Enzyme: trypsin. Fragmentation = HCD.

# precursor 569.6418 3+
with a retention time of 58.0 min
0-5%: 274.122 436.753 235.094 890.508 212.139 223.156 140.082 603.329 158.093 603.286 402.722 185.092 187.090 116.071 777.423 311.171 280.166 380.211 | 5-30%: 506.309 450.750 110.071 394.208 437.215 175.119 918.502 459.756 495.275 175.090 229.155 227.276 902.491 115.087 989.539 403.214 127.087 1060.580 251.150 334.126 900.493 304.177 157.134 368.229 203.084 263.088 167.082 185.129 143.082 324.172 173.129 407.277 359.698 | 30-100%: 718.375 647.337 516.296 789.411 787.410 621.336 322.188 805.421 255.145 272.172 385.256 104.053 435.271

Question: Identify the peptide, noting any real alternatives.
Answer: AIHIADPSLAAMMLPR (almost certain, 99%)

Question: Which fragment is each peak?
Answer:
104.053	M immonium
110.071	H immonium
115.087	int. AA-CO
143.082	int. AA
157.134	a2
158.093	y1-NH3
167.082	int. PS-H2O
175.090	int. AM-CO
175.119	y1
185.092	int. PS
185.129	b2
203.084	int. AM
223.156	int. IH-CO
235.094	int. MM-CO
251.150	int. IH
255.145	y2-NH3
263.088	int. MM
272.172	y2
274.122	int. AAM
304.177	b3-H2O
311.171	b6(2+)
322.188	b3
324.172	y5(2+)
334.126	int. AMM
359.698	b7(2+)
368.229	y3-NH3
385.256	y3
394.208	b8-H2O(2+)
403.214	b8(2+)
407.277	a4
435.271	b4
437.215	int. HIAD
450.750	b9-H2O(2+)
459.756	b9(2+)
495.275	b10(2+)
506.309	b5
516.296	y4
603.329	b6-H2O
621.336	b6
647.337	y5
777.423	a8
787.410	b8-H2O
789.411	y7
805.421	b8
890.508	a9
900.493	b9-H2O
902.491	y8
918.502	b9
989.539	b10
1060.580	b11

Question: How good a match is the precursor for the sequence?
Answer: Calculated m/z 569.6409 implies an error of +1.6 ppm.

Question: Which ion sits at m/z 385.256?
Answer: At m/z 385.256 the ion is y3, which denotes the last 3 residues (LPR), charge 1+.

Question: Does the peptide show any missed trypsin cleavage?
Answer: No.